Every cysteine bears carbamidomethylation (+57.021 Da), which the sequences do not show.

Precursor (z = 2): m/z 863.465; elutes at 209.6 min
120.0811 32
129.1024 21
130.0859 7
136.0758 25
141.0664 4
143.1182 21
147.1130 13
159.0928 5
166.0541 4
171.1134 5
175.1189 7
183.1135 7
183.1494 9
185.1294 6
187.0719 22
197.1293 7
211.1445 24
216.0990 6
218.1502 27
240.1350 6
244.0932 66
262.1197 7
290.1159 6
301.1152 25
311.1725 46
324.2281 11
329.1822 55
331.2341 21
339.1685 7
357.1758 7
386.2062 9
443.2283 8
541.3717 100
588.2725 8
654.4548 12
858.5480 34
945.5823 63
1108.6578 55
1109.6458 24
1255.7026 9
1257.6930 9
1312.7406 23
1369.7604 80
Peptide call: ADGIGGFYSGFLPILAK, probability 0.99
Elemental formula: C83H124N18O22; Explained intensity: 76%; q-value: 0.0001
Peaks accounted for: F immonium at 120.08, y1-H2O at 129.10, y1-NH3 at 130.09, Y immonium at 136.08, int. GI-CO at 143.12, y1 at 147.11, int. GI at 171.11, int. LP-CO at 183.15, int. LA at 185.13, b2 at 187.07, int. LP at 211.14, a3 at 216.10, y2 at 218.15, b3 at 244.09, int. GGF at 262.12, int. LPI at 324.23, a4 at 329.18, y3 at 331.23, b4-H2O at 339.17, b4 at 357.18, y5 at 541.37, y6 at 654.45, y8 at 858.55, y9 at 945.58, y11 at 1255.70, y12 at 1312.74, y13 at 1369.76

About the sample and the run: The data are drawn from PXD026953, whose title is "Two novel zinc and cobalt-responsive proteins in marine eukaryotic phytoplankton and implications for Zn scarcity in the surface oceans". The peptides result from digestion with trypsin. The instrument was Q Exactive.